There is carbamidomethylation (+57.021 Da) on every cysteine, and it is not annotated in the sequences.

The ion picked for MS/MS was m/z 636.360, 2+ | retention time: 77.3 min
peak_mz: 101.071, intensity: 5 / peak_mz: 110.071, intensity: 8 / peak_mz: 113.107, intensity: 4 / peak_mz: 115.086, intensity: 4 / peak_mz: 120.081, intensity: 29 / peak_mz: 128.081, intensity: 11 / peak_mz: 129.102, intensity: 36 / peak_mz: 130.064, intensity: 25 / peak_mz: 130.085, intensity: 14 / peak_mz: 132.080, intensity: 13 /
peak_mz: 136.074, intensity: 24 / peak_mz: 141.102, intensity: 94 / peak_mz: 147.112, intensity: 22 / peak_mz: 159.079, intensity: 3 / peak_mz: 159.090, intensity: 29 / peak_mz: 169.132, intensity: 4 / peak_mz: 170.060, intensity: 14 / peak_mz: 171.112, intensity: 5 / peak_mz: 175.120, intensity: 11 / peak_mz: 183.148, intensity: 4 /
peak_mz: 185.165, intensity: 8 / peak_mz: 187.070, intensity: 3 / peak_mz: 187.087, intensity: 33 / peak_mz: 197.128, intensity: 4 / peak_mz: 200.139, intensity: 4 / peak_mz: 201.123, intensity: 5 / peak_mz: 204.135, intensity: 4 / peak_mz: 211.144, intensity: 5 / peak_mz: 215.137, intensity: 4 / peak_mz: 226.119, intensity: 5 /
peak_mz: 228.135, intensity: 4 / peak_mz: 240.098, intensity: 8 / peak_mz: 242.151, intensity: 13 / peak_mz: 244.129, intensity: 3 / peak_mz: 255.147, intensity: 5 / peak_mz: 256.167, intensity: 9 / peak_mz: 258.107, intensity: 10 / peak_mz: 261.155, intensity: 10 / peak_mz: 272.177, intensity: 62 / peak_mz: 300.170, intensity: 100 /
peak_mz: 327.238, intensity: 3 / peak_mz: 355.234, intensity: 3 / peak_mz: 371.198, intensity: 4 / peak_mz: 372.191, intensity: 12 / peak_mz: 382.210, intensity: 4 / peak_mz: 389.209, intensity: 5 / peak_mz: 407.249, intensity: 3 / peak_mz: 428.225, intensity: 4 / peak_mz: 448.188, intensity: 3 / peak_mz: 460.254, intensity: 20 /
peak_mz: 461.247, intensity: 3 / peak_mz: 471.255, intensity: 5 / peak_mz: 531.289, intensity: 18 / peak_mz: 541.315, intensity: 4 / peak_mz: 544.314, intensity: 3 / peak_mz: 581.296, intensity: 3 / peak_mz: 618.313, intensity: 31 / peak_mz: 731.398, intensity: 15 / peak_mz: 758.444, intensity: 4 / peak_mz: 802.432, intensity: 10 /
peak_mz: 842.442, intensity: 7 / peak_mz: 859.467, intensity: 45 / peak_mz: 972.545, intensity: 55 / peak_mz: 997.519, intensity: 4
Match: LWLGALSAAQNK, 99%
Monoisotopic mass: 1270.7034 Da | Matched intensity: 58% | Bonds covered: 10 of 11 | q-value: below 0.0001 | Protein match: Lethal(2) giant larvae protein homolog SRO7 (SRO7, Q12038) | Residues: 476-487 | Taxon: Saccharomyces cerevisiae | Observed mass: 1270.705 Da | Order not fixed by the main ion series: L1-W2
Annotated peaks: 147.112 -> y1 | 261.155 -> y2 | 389.209 -> y3 | 460.254 -> y4 | 531.289 -> y5 | 618.313 -> y6 | 731.398 -> y7 | 802.432 -> y8 | 859.467 -> y9 | 972.545 -> y10 | 300.170 -> b2 | 541.315 -> b5 | 129.102 -> y1-H2O | 130.085 -> y1-NH3 | 244.129 -> y2-NH3 | 372.191 -> y3-NH3 | 842.442 -> y9-NH3 | 272.177 -> a2 | 171.112 -> LG internal | 201.123 -> LS internal | 242.151 -> LGA internal | 355.234 -> LGAL internal | 428.225 -> WLGA internal | 101.071 -> imm(Q) | 159.090 -> imm(W)

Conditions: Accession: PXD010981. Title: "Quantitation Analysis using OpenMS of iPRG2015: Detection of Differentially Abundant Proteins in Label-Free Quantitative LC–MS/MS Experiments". The biological material was derived from Saccharomyces cerevisiae. Recorded for this sample: strain: S288c (ATCC 204508); material: tryptic digest of whole cells with spiked-in protein digests; spike-in mixture: sample 1. Enzyme used for proteolysis: trypsin. MS instrument: Q Exactive | fragmentation: HCD.